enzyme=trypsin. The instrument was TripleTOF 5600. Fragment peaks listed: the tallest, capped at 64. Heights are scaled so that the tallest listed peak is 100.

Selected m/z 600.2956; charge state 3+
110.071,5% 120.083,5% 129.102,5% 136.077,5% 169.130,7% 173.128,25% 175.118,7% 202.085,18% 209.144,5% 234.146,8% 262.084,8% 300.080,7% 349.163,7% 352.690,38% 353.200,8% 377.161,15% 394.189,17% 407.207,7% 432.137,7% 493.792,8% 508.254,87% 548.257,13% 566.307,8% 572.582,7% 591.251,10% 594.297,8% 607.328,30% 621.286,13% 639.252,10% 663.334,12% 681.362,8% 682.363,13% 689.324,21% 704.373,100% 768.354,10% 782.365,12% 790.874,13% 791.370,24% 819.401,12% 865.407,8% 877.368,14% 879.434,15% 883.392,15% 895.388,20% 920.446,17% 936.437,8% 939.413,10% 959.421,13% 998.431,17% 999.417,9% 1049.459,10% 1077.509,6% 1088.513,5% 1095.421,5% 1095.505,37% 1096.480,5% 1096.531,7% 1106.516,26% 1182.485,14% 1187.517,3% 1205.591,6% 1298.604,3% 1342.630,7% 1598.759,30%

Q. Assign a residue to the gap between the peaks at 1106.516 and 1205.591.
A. The gap equals 99.075 and corresponds to valine (V), which has a residue mass of 99.068.

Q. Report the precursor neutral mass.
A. 1797.865 Da = 3 × (m/z − 1.00728).

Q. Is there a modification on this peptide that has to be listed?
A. No, there is none to report.

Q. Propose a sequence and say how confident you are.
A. TVQQHVGETDPVTTMR (prob. 0.99)

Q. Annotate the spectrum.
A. y_6 = 704.373; y_4 = 508.254; y_6 2+ = 352.690; b_10 = 1095.505; y_5 = 607.328; y_14 = 1598.759; y_10 = 1106.516; a_2 = 173.128; y_14-NH3 2+ = 791.370; y_8 = 920.446; b_8 = 879.434; b_10 2+ = 548.257; y_14-H2O 2+ = 790.874; y_7 = 819.401; a_5 = 566.307; b_5 = 594.297; y_12 = 1342.630; y_1 = 175.118; y_3 = 407.207; b_10-H2O = 1077.509; y_11 = 1205.591; Imm-H = 110.071; y_10-H2O = 1088.513

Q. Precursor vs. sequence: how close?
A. The theoretical value, m/z 600.2966, yields a relative error of -1.7 ppm.

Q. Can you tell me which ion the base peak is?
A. The peak at m/z 704.373 belongs to y_6, i.e. the last 6 residues (PVTTMR), charge 1+.

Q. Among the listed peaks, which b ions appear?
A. b5, b8 and b10.